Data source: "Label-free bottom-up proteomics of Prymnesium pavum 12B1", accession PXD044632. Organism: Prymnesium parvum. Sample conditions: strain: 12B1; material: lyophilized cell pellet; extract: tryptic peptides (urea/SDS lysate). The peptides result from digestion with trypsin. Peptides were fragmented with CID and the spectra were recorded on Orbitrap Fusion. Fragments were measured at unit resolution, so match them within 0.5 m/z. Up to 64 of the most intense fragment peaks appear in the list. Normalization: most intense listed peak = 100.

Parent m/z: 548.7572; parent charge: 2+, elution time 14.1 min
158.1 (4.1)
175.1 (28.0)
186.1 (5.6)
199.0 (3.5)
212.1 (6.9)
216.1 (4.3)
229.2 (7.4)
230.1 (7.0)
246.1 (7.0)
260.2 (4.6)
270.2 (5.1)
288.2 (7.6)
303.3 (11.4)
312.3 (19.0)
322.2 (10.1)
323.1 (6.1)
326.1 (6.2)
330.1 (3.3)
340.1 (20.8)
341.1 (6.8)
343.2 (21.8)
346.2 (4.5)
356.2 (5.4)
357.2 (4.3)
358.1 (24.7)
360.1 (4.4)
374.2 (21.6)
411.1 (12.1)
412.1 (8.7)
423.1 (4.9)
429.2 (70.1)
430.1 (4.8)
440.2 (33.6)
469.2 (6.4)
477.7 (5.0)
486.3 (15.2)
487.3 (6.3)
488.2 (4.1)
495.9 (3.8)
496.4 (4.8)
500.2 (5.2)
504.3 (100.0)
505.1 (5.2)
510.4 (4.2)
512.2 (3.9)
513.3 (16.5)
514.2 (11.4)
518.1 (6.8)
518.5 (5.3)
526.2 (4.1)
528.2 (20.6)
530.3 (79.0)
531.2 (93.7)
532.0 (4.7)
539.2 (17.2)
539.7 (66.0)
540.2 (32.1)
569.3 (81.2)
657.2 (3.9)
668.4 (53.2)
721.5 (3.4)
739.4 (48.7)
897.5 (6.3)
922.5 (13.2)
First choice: [Formyl]-NSQAVEQHR, good
PTMs: formylation on the N-terminus; Monoisotopic mass: 1095.5057 Da; Precursor error: -5.4 ppm; Explained intensity: 47%; Bond coverage: 8 of 8; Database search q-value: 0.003; Species: Prymnesium parvum; Residues whose order the peaks leave open: none
Fragment assignments:
158.1 (4.1) = y1-NH3
175.1 (28.0) = y1
186.1 (5.6) = unassigned
199.0 (3.5) = unassigned
212.1 (6.9) = b2-H2O
216.1 (4.3) = unassigned
229.2 (7.4) = unassigned
230.1 (7.0) = b2
246.1 (7.0) = unassigned
260.2 (4.6) = unassigned
270.2 (5.1) = unassigned
288.2 (7.6) = unassigned
303.3 (11.4) = unassigned
312.3 (19.0) = y2
322.2 (10.1) = unassigned
323.1 (6.1) = unassigned
326.1 (6.2) = unassigned
330.1 (3.3) = a3
340.1 (20.8) = b3-H2O
341.1 (6.8) = unassigned
343.2 (21.8) = unassigned
346.2 (4.5) = unassigned
356.2 (5.4) = unassigned
357.2 (4.3) = unassigned
358.1 (24.7) = b3
360.1 (4.4) = unassigned
374.2 (21.6) = unassigned
411.1 (12.1) = b4-H2O
412.1 (8.7) = unassigned
423.1 (4.9) = unassigned
429.2 (70.1) = b4
430.1 (4.8) = b4 iso1
440.2 (33.6) = y3
469.2 (6.4) = unassigned
477.7 (5.0) = y8++
486.3 (15.2) = unassigned
487.3 (6.3) = unassigned
488.2 (4.1) = unassigned
495.9 (3.8) = unassigned
496.4 (4.8) = unassigned
500.2 (5.2) = unassigned
504.3 (100.0) = unassigned
505.1 (5.2) = unassigned
510.4 (4.2) = unassigned
512.2 (3.9) = unassigned
513.3 (16.5) = unassigned
514.2 (11.4) = unassigned
518.1 (6.8) = unassigned
518.5 (5.3) = unassigned
526.2 (4.1) = unassigned
528.2 (20.6) = b5
530.3 (79.0) = unassigned
531.2 (93.7) = unassigned
532.0 (4.7) = unassigned
539.2 (17.2) = unassigned
539.7 (66.0) = prec-H2O++
540.2 (32.1) = unassigned
569.3 (81.2) = y4
657.2 (3.9) = unassigned
668.4 (53.2) = y5
721.5 (3.4) = y6-H2O
739.4 (48.7) = y6
897.5 (6.3) = unassigned
922.5 (13.2) = b8